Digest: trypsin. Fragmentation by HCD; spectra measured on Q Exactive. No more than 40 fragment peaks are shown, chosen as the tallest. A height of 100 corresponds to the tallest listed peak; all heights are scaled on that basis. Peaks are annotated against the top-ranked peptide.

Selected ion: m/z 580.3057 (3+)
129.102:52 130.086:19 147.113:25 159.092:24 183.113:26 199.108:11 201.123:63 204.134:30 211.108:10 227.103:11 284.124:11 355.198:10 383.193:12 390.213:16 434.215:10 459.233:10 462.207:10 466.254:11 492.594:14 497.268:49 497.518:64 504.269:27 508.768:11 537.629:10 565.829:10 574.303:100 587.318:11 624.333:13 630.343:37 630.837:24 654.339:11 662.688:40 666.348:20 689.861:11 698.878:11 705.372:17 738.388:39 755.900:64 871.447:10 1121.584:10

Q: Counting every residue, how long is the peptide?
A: 16 residues long.

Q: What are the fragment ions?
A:
147.113,y1 +K
204.134,y2 +G
390.213,y3 +W
705.372,y6 +PFA
565.829,y10²⁺
630.343,y11²⁺ +E
698.878,y12²⁺ +H
755.900,y14²⁺ +GG
504.269,y14³⁺
129.102,y1-H2O
130.086,y1-NH3
211.108,b2-H2O
462.207,b5-H2O
459.233,b9-H2O²⁺
508.768,b10-H2O²⁺
666.348,b13-H2O²⁺
201.123,a2
574.303,precursor-H2O³⁺
159.092,imm(W)

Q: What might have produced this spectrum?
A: {"EVGGHEAVRVPFAWGK": "99%"}